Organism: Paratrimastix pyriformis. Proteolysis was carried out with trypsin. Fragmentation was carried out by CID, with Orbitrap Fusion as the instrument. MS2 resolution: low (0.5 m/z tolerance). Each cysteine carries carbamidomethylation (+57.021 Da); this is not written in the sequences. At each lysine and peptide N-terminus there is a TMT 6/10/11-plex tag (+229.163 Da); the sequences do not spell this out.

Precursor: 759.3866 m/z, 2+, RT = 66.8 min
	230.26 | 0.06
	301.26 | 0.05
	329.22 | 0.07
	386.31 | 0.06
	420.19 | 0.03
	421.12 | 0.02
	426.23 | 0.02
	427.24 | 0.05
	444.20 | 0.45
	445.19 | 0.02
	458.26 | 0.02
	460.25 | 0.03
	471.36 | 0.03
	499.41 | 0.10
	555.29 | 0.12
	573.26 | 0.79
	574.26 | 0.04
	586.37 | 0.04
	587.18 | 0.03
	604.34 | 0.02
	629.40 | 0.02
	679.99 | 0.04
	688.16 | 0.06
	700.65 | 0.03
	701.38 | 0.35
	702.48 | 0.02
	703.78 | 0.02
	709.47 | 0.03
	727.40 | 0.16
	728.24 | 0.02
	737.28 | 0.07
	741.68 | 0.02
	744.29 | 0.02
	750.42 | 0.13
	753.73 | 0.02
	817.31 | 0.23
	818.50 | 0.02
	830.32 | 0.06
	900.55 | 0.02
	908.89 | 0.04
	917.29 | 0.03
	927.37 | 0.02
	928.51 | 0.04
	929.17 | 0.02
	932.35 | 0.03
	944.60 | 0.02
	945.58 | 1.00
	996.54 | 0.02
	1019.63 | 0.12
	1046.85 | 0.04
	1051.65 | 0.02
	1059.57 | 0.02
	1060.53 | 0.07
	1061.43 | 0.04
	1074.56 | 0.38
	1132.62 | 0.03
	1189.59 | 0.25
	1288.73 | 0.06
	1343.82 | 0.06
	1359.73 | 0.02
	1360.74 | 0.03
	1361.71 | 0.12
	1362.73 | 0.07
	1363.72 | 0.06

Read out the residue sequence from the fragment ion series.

The precursor's neutral mass is 1516.759 Da, given m/z 759.3866 and charge 2+.

y ions read from the C-terminal end; the starting point is water plus a proton (19.018):
y? 444.20: +425.18 = an unassigned stretch
y? 573.26: +129.06 = E
y? 817.31: +244.05 = possibly D + E, or F + P, or L/I + M, or M(+15.99) + P
y? 932.35: +115.04 = D
y? 1019.63: +87.28 = S
y? 1132.62: +112.99 = L/I
y? 1189.59: +56.97 = G
Taking the last y ion from MH+ leaves 328.18 = V with the terminal +229.16

b ions in order from the N-terminus, measured from a proton (1.007):
b? 386.31: +385.30 = possibly R, or G + V, after taking off the terminal +229.16
b? 499.41: +113.10 = L/I
b? 586.37: +86.96 = S
b? 701.38: +115.01 = D
b? 830.32: +128.94 = E
b? 945.58: +115.26 = D
b? 1074.56: +128.98 = E
b? 1343.82: +269.26 = possibly L/I + R
From the last b ion to the whole peptide (MH+ - H2O): 155.94 = R

These steps get as far as VGLSDEDE[269.26]R, leaving the gaps open. Mass does not tell L from I, so L stands for either.

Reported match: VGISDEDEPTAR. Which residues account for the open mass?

269.26: PTA, 269.138 by calculation
Calculated mass 1516.757 Da; observed 1516.759 Da.

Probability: 99%
Annotated peaks: y4 = 444.20, y5 = 573.26, y7 = 817.31, y8 = 932.35, y9 = 1019.63, y10 = 1132.62, y11 = 1189.59, b2 = 386.31, b3 = 499.41, b4 = 586.37, b5 = 701.38, b6 = 830.32, b7 = 945.58, b8 = 1074.56, b11 = 1343.82, y4-H2O = 426.23, y4-NH3 = 427.24, y5-H2O = 555.29, a1 = 301.26, a3 = 471.36, precursor-H2O^2+ = 750.42, y4 13C = 445.19, y5 13C = 574.26, b5 13C = 702.48, y7 13C = 818.50